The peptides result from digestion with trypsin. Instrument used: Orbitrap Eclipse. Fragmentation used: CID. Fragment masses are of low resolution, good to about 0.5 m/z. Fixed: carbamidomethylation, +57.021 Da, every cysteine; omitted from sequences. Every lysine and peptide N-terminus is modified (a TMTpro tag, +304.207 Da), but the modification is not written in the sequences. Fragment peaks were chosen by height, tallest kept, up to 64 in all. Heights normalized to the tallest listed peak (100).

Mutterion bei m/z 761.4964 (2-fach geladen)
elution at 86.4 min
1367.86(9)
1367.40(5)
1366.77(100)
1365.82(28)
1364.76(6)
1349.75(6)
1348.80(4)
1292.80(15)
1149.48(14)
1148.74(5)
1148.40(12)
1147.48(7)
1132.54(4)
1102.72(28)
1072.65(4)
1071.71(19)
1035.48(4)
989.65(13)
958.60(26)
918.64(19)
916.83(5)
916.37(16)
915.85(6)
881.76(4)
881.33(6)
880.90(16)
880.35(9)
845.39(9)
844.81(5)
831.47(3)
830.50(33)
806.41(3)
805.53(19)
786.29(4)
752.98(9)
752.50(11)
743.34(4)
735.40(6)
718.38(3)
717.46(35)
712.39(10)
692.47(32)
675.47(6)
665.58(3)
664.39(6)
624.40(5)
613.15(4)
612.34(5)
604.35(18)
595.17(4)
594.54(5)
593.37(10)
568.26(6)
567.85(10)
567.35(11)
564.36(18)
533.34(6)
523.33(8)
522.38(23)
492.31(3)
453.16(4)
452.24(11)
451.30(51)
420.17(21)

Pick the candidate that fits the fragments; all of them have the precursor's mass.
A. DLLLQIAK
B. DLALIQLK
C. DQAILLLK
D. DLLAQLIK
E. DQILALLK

Answer: B, DLALIQLK.

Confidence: almost certain
Ions assigned:
  420.17 b1
  451.30 y1
  452.24 y1+i
  533.34 b2
  564.36 y2
  604.35 b3
  675.47 y3-NH3
  692.47 y3
  717.46 b4
  718.38 b4+i
  752.50 prec-H2O^2
  805.53 y4
  806.41 y4+i
  830.50 b5
  831.47 b5+i
  918.64 y5
  958.60 b6
  989.65 y6
  1071.71 b7
  1072.65 b7+i
  1102.72 y7